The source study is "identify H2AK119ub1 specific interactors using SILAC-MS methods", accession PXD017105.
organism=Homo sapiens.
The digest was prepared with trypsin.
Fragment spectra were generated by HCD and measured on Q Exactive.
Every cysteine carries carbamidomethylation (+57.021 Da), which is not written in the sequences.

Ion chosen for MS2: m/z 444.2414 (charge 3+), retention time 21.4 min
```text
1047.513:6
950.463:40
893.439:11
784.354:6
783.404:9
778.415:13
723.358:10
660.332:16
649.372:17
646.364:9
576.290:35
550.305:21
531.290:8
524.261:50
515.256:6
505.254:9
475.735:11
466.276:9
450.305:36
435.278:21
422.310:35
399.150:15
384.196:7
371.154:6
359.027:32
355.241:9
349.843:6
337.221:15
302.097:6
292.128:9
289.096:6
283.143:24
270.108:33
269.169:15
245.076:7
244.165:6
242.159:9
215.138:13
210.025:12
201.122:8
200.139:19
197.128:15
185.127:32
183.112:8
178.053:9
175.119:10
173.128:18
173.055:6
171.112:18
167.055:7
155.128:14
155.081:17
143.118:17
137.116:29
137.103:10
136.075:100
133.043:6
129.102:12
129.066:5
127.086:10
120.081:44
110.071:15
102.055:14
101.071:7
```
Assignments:
E immonium 102.055
y1-18 137.116
y1 155.128
y2 269.169
b3 337.221
y3 384.196
a4 422.310
b4 450.305
y7 784.354
Top candidate: R[+10.0083]LGLPGDEVDNK[+8.0142] (80%) / anything else (20%)